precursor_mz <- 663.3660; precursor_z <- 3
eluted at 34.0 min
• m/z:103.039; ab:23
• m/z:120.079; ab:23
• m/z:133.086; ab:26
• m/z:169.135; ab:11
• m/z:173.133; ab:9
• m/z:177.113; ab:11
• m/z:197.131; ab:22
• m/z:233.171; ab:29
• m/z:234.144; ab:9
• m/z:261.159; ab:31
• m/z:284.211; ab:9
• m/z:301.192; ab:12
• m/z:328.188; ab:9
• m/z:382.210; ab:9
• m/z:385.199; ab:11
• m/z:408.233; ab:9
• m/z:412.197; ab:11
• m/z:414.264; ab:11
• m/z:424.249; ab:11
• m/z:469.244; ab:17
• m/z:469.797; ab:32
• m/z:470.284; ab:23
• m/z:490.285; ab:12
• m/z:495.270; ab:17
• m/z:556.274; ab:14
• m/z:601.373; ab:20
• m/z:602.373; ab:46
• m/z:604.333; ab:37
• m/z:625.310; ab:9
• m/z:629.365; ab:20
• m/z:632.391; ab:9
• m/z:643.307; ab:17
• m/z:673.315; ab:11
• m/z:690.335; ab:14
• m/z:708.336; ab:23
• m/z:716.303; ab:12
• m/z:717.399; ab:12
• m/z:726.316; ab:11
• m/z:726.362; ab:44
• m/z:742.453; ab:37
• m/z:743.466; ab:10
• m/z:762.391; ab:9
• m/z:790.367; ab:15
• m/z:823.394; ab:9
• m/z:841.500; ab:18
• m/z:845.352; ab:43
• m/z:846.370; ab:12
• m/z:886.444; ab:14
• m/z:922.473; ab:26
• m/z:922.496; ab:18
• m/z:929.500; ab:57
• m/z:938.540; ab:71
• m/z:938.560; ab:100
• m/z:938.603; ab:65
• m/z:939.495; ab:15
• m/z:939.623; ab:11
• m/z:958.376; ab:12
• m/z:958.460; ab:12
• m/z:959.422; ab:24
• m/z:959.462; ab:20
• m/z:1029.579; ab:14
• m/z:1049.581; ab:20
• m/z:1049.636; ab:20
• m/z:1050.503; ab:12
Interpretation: LFFSSSGPVQPVLNTIGPK - 0.99
PTMs: none; Elemental formula: C93H146N22O26; Theoretical neutral mass: 1987.0779 Da; Mass error: -0.9 ppm; Bond coverage: 12 of 18; Protein: Gamma-glutamyltranspeptidase (T265_09223, A0A075A5Q4); Residues: 602-620; Protein's organism: Opisthorchis viverrini; Neutral mass: 1987.076 Da
Peak identities:
• m/z:103.039; ab:23; ann:?
• m/z:120.079; ab:23; ann:imm F
• m/z:133.086; ab:26; ann:?
• m/z:169.135; ab:11; ann:?
• m/z:173.133; ab:9; ann:?
• m/z:177.113; ab:11; ann:?
• m/z:197.131; ab:22; ann:?
• m/z:233.171; ab:29; ann:a2+
• m/z:234.144; ab:9; ann:?
• m/z:261.159; ab:31; ann:b2+
• m/z:284.211; ab:9; ann:?
• m/z:301.192; ab:12; ann:y3+
• m/z:328.188; ab:9; ann:?
• m/z:382.210; ab:9; ann:internal GPVQ
• m/z:385.199; ab:11; ann:?
• m/z:408.233; ab:9; ann:b3+
• m/z:412.197; ab:11; ann:?
• m/z:414.264; ab:11; ann:y4+
• m/z:424.249; ab:11; ann:?
• m/z:469.244; ab:17; ann:?
• m/z:469.797; ab:32; ann:y9++
• m/z:470.284; ab:23; ann:?
• m/z:490.285; ab:12; ann:?
• m/z:495.270; ab:17; ann:b4+
• m/z:556.274; ab:14; ann:?
• m/z:601.373; ab:20; ann:?
• m/z:602.373; ab:46; ann:?
• m/z:604.333; ab:37; ann:?
• m/z:625.310; ab:9; ann:?
• m/z:629.365; ab:20; ann:y6+
• m/z:632.391; ab:9; ann:?
• m/z:643.307; ab:17; ann:?
• m/z:673.315; ab:11; ann:?
• m/z:690.335; ab:14; ann:?
• m/z:708.336; ab:23; ann:b7-H2O+
• m/z:716.303; ab:12; ann:?
• m/z:717.399; ab:12; ann:?
• m/z:726.316; ab:11; ann:?
• m/z:726.362; ab:44; ann:b7+
• m/z:742.453; ab:37; ann:y7+
• m/z:743.466; ab:10; ann:y7+ isotope
• m/z:762.391; ab:9; ann:?
• m/z:790.367; ab:15; ann:?
• m/z:823.394; ab:9; ann:b8+
• m/z:841.500; ab:18; ann:y8+
• m/z:845.352; ab:43; ann:?
• m/z:846.370; ab:12; ann:?
• m/z:886.444; ab:14; ann:?
• m/z:922.473; ab:26; ann:b9+
• m/z:922.496; ab:18; ann:?
• m/z:929.500; ab:57; ann:y18-NH3++
• m/z:938.540; ab:71; ann:?
• m/z:938.560; ab:100; ann:y9+
• m/z:938.603; ab:65; ann:?
• m/z:939.495; ab:15; ann:?
• m/z:939.623; ab:11; ann:?
• m/z:958.376; ab:12; ann:?
• m/z:958.460; ab:12; ann:?
• m/z:959.422; ab:24; ann:?
• m/z:959.462; ab:20; ann:?
• m/z:1029.579; ab:14; ann:?
• m/z:1049.581; ab:20; ann:y10-NH3+
• m/z:1049.636; ab:20; ann:?
• m/z:1050.503; ab:12; ann:b10+

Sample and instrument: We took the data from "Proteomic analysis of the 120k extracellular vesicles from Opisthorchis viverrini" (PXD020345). The sample under study is from Opisthorchis viverrini. Recorded for this sample: material: 120k extracellular vesicles from adult worm excretory/secretory products; medium: RPMI 1640 with 1% glucose; extract: intravesicular cargo proteins (sonication release); fraction: gel slice 2. Peptides were generated by digestion with trypsin. Spectrometer: TripleTOF 6600.